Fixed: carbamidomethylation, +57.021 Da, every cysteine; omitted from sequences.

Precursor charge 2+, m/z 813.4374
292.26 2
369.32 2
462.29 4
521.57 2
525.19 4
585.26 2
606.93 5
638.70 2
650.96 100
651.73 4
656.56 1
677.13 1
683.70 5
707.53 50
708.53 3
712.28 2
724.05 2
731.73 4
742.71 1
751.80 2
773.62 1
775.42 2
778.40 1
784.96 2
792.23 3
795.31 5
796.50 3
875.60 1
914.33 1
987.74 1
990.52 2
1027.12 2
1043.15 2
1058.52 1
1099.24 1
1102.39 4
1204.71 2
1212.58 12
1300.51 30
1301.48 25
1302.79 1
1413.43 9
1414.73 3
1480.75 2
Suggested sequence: VILPCEYLLTNYK, probability 99%
Calculated monoisotopic mass: 1624.8535 Da; Mass error: +4.2 ppm; Bonds covered: 4 of 12; From protein: Centromere/microtubule binding protein cbf5, putative (Tb10.100.0060, Q38CM1); Location: 265-277; Species: Trypanosoma brucei; Precursor neutral mass: 1624.860 Da
Annotation:
525.19  y4+
650.96  y10++
707.53  y11++
712.28  b6+
1300.51  y10+
1301.48  y10+ M+1
1413.43  y11+

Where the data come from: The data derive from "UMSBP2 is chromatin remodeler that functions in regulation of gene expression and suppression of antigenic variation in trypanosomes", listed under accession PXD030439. The specimen is from Trypanosoma brucei. Conditions of this sample: material: cell lysate; treatment: affinity pull-down with TbUMSBP2 bait; extract: high-salt eluate, SDS-PAGE gel band, tryptic digest. Enzymatic digestion was performed using trypsin. Acquisition details: instrument LTQ Orbitrap, fragmentation CID. Low-resolution MS/MS; allow 0.5 m/z on fragment masses.